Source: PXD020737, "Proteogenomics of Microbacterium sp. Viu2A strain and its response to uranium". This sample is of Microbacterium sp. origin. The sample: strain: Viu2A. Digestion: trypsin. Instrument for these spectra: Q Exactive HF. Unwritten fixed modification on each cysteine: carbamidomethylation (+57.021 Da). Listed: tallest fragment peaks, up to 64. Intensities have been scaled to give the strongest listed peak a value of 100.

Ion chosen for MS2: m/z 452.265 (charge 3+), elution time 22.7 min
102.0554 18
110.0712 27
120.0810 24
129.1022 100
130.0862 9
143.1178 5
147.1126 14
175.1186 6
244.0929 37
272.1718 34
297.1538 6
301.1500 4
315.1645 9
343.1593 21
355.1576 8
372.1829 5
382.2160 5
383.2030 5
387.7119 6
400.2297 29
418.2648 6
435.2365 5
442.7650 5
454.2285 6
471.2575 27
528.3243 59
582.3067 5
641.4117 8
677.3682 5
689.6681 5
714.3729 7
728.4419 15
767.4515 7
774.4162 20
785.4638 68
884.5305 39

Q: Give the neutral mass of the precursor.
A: 1353.773 Da, which is the difference m/z − 1.00728 multiplied by 3.

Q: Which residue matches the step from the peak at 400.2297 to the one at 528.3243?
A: The residue matching the gap of 128.0946 is lysine (K), residue mass 128.0950.

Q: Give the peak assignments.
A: [(175.12, "y(1)"), (272.17, "y(2)"), (400.23, "y(3)"), (528.32, "y(4)"), (641.41, "y(5)"), (728.44, "y(6)"), (785.46, "y(7)"), (884.53, "y(8)"), (442.77, "y(8)++"), (301.15, "b(3)"), (372.18, "b(4)"), (471.26, "b(5)"), (714.37, "b(8)"), (382.22, "y(3)-H2O"), (383.20, "y(3)-NH3"), (767.45, "y(7)-H2O"), (355.16, "b(4)-NH3"), (454.23, "b(5)-NH3"), (244.09, "internal GDA"), (343.16, "internal GDAV")]

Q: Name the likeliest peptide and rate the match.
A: KGDAVVGSIKQPR - secure, 99%